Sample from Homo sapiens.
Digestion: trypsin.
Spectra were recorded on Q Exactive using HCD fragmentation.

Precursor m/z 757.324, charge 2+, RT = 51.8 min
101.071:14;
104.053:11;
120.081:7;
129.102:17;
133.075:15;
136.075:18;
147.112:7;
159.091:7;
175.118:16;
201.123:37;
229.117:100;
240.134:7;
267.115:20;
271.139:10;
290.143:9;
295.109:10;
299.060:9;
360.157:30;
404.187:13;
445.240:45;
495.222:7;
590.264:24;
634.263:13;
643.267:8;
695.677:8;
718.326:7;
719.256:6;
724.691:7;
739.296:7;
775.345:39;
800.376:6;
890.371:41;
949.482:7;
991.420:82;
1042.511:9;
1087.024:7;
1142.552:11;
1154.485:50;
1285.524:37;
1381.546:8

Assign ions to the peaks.
101.071: imm(Q)
104.053: imm(M)
136.075: imm(Y)
159.091: imm(W)
175.118: y1
201.123: a2
229.117: b2
267.115: int(MY-CO)
290.143: y2
295.109: int(MY)
360.157: b3
404.187: y3
590.264: y4
634.263: y10-H2O++
643.267: y10++
718.326: y5
739.296: b6
775.345: y6
890.371: y7
991.420: y8
1154.485: y9
1285.524: y10

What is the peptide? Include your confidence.
VEMYTDGQWNDR
Reliability: very strong

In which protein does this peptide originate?
Pulmonary surfactant-associated protein A1 (SFTPA1, Q8IWL2), residues 225 to 236; the same sequence is also encoded elsewhere (other genes: 1).

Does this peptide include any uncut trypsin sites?
No missed cleavages.

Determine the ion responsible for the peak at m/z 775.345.
m/z 775.345 represents y6, namely the last 6 residues (GQWNDR), charge 1+.